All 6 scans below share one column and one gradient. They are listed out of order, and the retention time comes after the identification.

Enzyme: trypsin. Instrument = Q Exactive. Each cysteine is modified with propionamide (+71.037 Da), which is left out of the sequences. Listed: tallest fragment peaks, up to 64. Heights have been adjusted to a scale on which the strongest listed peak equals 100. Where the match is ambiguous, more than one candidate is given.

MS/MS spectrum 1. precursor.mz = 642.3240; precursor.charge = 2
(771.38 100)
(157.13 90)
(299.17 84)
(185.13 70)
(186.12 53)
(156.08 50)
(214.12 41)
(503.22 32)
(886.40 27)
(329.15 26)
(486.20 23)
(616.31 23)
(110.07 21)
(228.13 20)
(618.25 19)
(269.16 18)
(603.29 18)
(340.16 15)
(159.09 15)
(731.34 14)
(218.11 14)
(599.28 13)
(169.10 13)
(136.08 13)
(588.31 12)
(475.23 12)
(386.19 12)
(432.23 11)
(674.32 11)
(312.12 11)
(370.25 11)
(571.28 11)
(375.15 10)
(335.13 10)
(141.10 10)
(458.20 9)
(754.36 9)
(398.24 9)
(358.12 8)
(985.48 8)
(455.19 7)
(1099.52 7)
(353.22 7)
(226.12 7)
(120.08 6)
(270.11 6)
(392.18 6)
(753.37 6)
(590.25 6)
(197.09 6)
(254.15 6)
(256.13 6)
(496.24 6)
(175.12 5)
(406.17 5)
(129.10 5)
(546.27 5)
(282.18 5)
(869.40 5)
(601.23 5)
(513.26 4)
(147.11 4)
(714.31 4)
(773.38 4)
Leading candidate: ALNVDPAGNYIH (firm, 99%)
Fragment assignments: 156.08 = y1, 269.16 = y2, 432.23 = y3, 546.27 = y4, 603.29 = y5, 674.32 = y6, 771.38 = y7, 386.19 = y7^2, 886.40 = y8, 985.48 = y9, 1099.52 = y10, 185.13 = b2, 299.17 = b3, 398.24 = b4, 513.26 = b5, 754.36 = y7-17, 496.24 = b5-17, 157.13 = a2, 370.25 = a4, 141.10 = int PA-28, 169.10 = int PA, 186.12 = int NV-28, 214.12 = int NV, 226.12 = int PAG, 228.13 = int LN, 329.15 = int NVD, 335.13 = int GNY, 340.16 = int PAGN, 406.17 = int AGNY, 503.22 = int PAGNY, 616.31 = int PAGNYI, 110.07 = H immonium, 136.08 = Y immonium
RT: 31.7 min

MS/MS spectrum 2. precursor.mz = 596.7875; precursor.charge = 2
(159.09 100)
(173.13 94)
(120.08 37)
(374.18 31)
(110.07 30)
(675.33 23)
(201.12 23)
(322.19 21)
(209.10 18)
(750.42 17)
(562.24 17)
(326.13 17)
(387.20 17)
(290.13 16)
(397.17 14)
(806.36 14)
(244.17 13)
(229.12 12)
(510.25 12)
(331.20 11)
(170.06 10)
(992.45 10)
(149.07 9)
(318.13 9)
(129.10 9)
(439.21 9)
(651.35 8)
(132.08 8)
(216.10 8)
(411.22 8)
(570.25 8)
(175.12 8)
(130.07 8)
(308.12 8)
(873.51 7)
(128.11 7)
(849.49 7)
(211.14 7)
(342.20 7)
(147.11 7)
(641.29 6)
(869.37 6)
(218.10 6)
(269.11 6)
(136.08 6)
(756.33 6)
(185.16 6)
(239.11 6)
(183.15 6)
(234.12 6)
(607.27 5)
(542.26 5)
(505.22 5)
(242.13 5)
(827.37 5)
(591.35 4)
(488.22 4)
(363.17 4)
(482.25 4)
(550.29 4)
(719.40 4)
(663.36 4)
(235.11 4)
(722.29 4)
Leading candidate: SIWMIGMHAF (firm, 99%)
Fragment assignments: 374.18 = y3, 505.22 = y4, 562.24 = y5, 675.33 = y6, 992.45 = y8, 201.12 = b2, 387.20 = b3, 173.13 = a2, 209.10 = int HA, 269.11 = int MH, 290.13 = int WM-28, 318.13 = int WM, 326.13 = int GMH, 397.17 = int GMHA, 439.21 = int IGMH, 110.07 = H immonium, 120.08 = F immonium, 159.09 = W immonium
RT: 53.9 min

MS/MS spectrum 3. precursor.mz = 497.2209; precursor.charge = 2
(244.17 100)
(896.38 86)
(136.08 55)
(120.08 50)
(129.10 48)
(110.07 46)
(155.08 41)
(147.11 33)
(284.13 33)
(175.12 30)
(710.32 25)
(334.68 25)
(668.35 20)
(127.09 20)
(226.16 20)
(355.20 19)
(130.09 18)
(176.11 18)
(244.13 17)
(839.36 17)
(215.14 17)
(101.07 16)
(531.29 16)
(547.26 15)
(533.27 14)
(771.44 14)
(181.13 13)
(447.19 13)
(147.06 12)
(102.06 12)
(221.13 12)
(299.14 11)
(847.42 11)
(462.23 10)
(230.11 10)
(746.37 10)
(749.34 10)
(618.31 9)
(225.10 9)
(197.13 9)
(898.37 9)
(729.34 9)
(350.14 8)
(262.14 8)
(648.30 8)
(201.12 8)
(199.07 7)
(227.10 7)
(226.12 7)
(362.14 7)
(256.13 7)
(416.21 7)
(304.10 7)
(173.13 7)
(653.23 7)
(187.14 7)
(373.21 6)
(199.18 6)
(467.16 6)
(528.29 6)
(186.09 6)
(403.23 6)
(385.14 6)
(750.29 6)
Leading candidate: PGEYCEPK (firm, 99%)
Fragment assignments: 147.11 = y1, 244.17 = y2, 373.21 = y3, 547.26 = y4, 710.32 = y5, 839.36 = y6, 896.38 = y7, 155.08 = b2, 284.13 = b3, 447.19 = b4, 129.10 = y1-18, 130.09 = y1-17, 226.16 = y2-18, 355.20 = y3-18, 127.09 = a2, 256.13 = a3, 227.10 = int EP, 304.10 = int CE, 350.14 = int GEY, 467.16 = int EYC, 102.06 = E immonium, 136.08 = Y immonium
RT: 16.7 min

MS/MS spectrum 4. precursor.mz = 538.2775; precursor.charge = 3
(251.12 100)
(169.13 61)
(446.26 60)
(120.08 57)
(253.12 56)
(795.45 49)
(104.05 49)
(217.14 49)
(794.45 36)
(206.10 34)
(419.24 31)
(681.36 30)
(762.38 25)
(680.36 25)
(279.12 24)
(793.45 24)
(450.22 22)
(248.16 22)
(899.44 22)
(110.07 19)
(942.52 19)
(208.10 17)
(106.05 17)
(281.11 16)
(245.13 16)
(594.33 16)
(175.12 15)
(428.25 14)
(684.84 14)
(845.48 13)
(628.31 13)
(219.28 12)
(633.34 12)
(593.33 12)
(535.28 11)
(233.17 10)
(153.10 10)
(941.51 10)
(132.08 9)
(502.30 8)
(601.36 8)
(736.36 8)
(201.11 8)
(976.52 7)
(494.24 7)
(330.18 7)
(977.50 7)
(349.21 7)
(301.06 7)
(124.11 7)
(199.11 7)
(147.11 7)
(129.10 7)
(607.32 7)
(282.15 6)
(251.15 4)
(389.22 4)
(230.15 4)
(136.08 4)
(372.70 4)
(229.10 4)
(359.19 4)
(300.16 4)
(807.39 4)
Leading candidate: LMLAN(+0.98)GLHEVDFPR (firm, 98%)
Fragment assignments: 175.12 = y1, 419.24 = y3, 633.34 = y5, 762.38 = y6, 899.44 = y7, 450.22 = y7^2, 535.28 = y9^2, 628.31 = y11^2, 684.84 = y12^2, 245.13 = b2, 217.14 = a2, 300.16 = int LAN(+0.98), 104.05 = M immonium, 110.07 = H immonium, 120.08 = F immonium
RT: 42.0 min

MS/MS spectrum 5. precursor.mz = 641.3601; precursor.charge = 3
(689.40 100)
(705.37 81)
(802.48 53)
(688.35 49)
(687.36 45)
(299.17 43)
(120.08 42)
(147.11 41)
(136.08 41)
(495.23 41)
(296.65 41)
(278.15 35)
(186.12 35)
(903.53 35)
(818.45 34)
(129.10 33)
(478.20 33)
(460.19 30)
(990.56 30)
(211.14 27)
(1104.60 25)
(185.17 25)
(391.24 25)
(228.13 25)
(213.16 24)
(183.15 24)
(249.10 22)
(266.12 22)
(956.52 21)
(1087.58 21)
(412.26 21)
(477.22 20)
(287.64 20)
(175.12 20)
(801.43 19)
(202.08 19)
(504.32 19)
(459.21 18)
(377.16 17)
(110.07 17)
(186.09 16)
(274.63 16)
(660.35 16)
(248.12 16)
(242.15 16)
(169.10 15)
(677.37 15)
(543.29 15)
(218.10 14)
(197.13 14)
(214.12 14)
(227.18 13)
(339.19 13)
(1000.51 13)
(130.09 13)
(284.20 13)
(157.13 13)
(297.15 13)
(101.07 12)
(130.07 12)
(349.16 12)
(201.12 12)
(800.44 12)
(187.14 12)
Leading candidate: QHGATPLLNSTLGQLLMK (firm, 98%)
Fragment assignments: 147.11 = y1, 278.15 = y2, 391.24 = y3, 504.32 = y4, 689.40 = y6, 802.48 = y7, 903.53 = y8, 990.56 = y9, 1104.60 = y10, 266.12 = b2, 495.23 = b5, 248.12 = b5^2, 296.65 = b6^2, 705.37 = b7, 818.45 = b8, 129.10 = y1-18, 130.09 = y1-17, 1087.58 = y10-17, 249.10 = b2-17, 377.16 = b4-17, 477.22 = b5-18, 478.20 = b5-17, 287.64 = b6-18^2, 687.36 = b7-18, 688.35 = b7-17, 800.44 = b8-18, 801.43 = b8-17, 101.07 = a1, 677.37 = a7, 183.15 = int PL-28, 186.09 = int GQ, 202.08 = int NS, 211.14 = int PL, 227.18 = int LL, 228.13 = int LN, 242.15 = int QL, 299.17 = int LGQ, 412.26 = int LGQL, 110.07 = H immonium
RT: 49.2 min

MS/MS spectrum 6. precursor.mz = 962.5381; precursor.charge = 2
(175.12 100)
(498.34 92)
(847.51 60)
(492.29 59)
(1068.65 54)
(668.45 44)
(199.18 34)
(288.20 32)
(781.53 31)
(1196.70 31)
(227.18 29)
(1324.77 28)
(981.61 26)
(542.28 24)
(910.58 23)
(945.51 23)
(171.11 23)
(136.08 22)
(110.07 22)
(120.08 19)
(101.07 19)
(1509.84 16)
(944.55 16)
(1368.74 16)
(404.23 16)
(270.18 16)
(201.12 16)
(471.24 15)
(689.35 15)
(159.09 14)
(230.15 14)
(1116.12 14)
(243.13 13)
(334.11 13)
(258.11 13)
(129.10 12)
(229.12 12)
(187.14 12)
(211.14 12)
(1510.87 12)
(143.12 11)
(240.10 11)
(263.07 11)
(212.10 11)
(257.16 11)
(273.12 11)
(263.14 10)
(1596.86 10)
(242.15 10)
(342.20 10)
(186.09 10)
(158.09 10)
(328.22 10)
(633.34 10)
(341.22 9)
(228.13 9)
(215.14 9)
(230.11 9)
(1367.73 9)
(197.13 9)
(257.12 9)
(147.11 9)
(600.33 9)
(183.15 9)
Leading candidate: ILTSGQQQSAELGLPLLR (good, 90%)
Fragment assignments: 175.12 = y1, 288.20 = y2, 498.34 = y4, 668.45 = y6, 781.53 = y7, 910.58 = y8, 981.61 = y9, 1068.65 = y10, 1196.70 = y11, 1324.77 = y12, 1509.84 = y14, 1596.86 = y15, 227.18 = b2, 328.22 = b3, 158.09 = y1-17, 199.18 = a2, 143.12 = int LG-28, 171.11 = int LG, 183.15 = int LP-28, 186.09 = int GQ, 187.14 = int LT-28, 197.13 = int LT-18, 211.14 = int LP, 215.14 = int LT, 243.13 = int EL, 257.12 = int QQ, 273.12 = int SGQ, 101.07 = Q immonium
RT: 46.3 min